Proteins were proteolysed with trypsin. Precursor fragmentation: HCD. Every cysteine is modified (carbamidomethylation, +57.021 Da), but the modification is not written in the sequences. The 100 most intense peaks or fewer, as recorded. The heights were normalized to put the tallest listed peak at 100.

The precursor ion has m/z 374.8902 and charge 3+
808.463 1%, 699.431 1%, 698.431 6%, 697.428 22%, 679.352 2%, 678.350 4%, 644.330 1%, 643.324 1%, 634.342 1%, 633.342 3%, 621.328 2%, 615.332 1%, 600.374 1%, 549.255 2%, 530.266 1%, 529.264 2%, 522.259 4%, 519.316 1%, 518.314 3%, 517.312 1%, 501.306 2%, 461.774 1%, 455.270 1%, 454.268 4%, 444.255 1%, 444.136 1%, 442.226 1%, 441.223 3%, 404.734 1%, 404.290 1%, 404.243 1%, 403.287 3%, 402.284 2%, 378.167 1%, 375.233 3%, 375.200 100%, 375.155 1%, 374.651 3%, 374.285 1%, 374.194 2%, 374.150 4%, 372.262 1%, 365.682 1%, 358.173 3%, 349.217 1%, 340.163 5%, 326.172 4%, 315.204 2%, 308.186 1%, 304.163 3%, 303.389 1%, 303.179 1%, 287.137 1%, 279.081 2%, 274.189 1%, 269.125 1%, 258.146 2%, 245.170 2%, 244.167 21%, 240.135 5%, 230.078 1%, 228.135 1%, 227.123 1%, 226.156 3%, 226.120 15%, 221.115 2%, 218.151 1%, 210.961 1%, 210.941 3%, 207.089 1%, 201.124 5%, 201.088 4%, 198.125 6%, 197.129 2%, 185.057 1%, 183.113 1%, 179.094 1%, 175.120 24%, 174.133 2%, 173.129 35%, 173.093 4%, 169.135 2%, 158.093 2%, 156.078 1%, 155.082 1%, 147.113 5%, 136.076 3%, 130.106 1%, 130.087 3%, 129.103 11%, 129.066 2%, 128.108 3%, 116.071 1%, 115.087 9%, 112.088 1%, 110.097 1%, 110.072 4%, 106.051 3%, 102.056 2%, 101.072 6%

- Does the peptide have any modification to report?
  No modifications to list.

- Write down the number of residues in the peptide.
  Number of residues: 10.

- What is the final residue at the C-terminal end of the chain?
  Lysine (K).

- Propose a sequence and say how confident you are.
  TVPQPVEKPK (very strong, 99%)

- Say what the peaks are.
  y1+ at 147.113, y2+ at 244.167, y3+ at 372.262, y4+ at 501.306, y5+ at 600.374, y6+ at 697.428, y6++ at 349.217, y8++ at 461.774, y8+++ at 308.186, b2+ at 201.124, y1-H2O+ at 129.103, y1-NH3+ at 130.087, y2-H2O+ at 226.156, y7-NH3+ at 808.463, y7-H2O++ at 404.243, y7-NH3++ at 404.734, b2-H2O+ at 183.113, a2+ at 173.129, internal PVE at 326.172, internal PVEK at 454.268, Q immonium at 101.072, E immonium at 102.056, y1-H2O+ 13C at 130.106, a2+ 13C at 174.133, y2+ 13C at 245.170, internal PVEK 13C at 455.270, y6+ 13C at 698.431, y6+ 13C2 at 699.431